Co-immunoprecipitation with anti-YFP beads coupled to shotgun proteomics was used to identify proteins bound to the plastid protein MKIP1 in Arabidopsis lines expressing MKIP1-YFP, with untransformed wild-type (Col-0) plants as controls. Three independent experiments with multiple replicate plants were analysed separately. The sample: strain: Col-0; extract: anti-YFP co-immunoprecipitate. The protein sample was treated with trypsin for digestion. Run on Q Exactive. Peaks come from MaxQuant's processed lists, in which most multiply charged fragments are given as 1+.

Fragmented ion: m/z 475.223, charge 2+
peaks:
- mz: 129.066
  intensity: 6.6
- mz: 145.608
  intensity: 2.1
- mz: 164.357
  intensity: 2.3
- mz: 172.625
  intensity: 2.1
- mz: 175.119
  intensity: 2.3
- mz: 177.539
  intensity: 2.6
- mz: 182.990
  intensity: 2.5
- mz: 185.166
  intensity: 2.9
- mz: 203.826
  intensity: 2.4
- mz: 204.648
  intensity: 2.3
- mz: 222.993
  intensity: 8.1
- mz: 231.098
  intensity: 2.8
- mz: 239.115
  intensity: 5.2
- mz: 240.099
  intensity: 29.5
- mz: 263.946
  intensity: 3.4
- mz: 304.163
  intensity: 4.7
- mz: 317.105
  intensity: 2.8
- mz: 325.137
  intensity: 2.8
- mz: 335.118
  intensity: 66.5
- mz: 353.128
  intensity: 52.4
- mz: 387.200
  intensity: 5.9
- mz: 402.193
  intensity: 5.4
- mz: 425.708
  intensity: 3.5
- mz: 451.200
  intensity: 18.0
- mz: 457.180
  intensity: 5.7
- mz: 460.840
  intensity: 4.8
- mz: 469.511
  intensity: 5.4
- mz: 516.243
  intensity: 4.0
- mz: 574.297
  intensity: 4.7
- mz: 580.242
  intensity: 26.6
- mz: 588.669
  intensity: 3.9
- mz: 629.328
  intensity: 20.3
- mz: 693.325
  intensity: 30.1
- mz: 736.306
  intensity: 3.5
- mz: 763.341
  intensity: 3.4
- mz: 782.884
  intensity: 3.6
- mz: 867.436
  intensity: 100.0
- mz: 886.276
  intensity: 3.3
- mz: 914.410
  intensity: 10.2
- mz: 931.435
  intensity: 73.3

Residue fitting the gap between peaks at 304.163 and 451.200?
Spacing 147.037 -> methionine (M) with oxidation, residue mass 147.035.

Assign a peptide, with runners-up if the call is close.
* QQLEM[+15.9949]ER, high

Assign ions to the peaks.
y1 at 175.119, y2 at 304.163, y3 at 451.200, y4 at 580.242, y5 at 693.325, y3-CH4SO at 387.200, y4-CH4SO at 516.243, y5-CH4SO at 629.328, y6-H2O++ at 402.193, b2-H2O at 239.115, b2-NH3 at 240.099

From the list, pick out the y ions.
y1, y2, y3, y4 and y5.

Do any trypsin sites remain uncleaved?
None.

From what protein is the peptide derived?
Eukaryotic translation initiation factor 3 subunit A (TIF3A1, Q9LD55), residues 581 to 587 (other genes whose proteins hold it: 3).

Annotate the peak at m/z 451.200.
Ion: y3. m/z: 451.200. Corresponds to the last 3 residues (MER), charge 1+.